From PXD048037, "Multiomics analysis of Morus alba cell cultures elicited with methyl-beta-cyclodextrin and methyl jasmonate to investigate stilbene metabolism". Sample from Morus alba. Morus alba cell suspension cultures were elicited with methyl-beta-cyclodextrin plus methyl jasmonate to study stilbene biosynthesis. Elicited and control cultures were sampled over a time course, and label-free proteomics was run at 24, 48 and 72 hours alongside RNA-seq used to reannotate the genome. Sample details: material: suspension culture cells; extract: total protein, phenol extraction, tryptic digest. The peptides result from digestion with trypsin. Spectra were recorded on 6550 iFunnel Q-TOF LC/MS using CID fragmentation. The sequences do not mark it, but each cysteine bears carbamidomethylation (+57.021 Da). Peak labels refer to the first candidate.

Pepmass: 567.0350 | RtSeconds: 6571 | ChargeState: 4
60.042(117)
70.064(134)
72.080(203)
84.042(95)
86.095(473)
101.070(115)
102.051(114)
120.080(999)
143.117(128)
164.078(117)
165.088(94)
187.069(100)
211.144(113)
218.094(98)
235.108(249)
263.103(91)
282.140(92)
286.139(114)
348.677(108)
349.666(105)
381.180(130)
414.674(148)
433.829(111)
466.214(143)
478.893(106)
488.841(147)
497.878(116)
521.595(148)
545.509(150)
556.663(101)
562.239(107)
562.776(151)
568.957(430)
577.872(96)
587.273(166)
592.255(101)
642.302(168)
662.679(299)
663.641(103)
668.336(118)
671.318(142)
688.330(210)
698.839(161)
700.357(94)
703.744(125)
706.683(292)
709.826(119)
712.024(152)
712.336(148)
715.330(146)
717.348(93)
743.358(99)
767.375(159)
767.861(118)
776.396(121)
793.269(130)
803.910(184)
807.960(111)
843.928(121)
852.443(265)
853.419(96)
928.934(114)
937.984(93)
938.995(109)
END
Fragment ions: [(70.06, "Imm-P"), (72.08, "Imm-V"), (86.10, "Imm-L/I"), (101.07, "Imm-Q"), (120.08, "Imm-F"), (235.11, "a2"), (263.10, "b2"), (562.78, "prec-NH3^4+"), (587.27, "y5-NH3"), (642.30, "y11^2+"), (698.84, "y12^2+"), (715.33, "y6-NH3"), (803.91, "y14^2+"), (843.93, "y15-NH3^2+"), (852.44, "y15^2+")]
Sequences that fit:
  FDEGLPPILTALEVQDNSIR with a potassium ion in place of a proton (+37.956 Da); the site is not settled (prob. 40%)
Precursor neutral mass: 2264.111 Da